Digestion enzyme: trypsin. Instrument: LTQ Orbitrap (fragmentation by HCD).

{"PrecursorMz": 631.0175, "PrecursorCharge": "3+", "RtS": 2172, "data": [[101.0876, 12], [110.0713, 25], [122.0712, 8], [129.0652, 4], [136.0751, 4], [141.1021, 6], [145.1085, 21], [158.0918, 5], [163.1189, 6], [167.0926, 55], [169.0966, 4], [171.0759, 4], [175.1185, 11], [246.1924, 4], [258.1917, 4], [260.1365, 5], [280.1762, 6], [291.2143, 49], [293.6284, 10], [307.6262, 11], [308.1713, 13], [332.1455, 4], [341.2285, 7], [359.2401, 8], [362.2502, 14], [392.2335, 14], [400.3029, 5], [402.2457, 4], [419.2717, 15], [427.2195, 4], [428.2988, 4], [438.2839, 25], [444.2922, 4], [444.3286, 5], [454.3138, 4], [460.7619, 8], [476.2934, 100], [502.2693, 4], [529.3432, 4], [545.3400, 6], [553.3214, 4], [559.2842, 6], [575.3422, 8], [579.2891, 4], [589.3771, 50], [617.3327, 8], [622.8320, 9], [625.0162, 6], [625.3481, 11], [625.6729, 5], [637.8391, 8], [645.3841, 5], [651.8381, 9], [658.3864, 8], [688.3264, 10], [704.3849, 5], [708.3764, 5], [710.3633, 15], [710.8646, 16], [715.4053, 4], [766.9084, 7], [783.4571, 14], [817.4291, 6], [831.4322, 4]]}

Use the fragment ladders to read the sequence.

A precursor at m/z 631.0175 with charge 3+ means a neutral mass of 1890.031 Da.

y series | from C-terminus | start H2O + H+ (19.018):
y1 291.2143: +272.1965 = K(+144.10)
y2 362.2502: +71.0359 = A
y3 419.2717: +57.0215 = G
y4 476.2934: +57.0217 = G
y5 589.3771: +113.0837 = L/I
y6 783.4571: +194.0800 = H(+57.02)
Whole peptide (MH+) minus the last y ion: 1107.58 = an unread stretch

b ladder, starting at 1.007 for a proton, read from the N-terminus:
b1 258.1917: +257.1844 = L/I with the terminal +144.10
b2 359.2401: +101.0484 = T
b4 529.3432: +170.1031 = a mass that would fit A + V, or G + L/I
b5 658.3864: +129.0432 = E
b6 715.4053: +57.0189 = G

Across the two ladders, b 715.4053 to the complement of y 783.4571: 393.18 = an unread stretch

Together the steps give [+144.1021]-LT<170.1031>EG<393.18>H[+57.0215]LGGAK[+144.1021], with each open stretch written as its mass. Read L as L or I.

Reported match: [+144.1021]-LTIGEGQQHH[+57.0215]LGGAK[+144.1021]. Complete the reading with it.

170.1031 = IG (calculated 170.106)
393.18 = QQH (calculated 393.176)
The peptide's calculated mass is 1890.032 Da.

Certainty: high, 90%
Assigned peaks: {"110.0713": "imm. H", "129.0652": "internal-GA", "145.1085": "tag ion", "258.1917": "b1", "280.1762": "internal-H[+57.0215]L-CO", "291.2143": "y1", "308.1713": "internal-H[+57.0215]L", "332.1455": "internal-HH[+57.0215]", "341.2285": "b2-H2O", "359.2401": "b2", "362.2502": "y2", "392.2335": "y6(2+)", "402.2457": "y3-NH3", "419.2717": "y3", "444.3286": "a3", "454.3138": "b3-H2O", "460.7619": "y7(2+)", "476.2934": "y4", "529.3432": "b4", "589.3771": "y5", "617.3327": "y10(2+)", "625.0162": "prec-H2O(3+)", "625.3481": "prec-NH3(3+)", "651.8381": "b10(2+)", "658.3864": "b5", "708.3764": "b11(2+)", "710.3633": "y12(2+)", "710.8646": "y12(2+)+i", "715.4053": "b6", "766.9084": "y13(2+)", "783.4571": "y6", "817.4291": "y14(2+)"}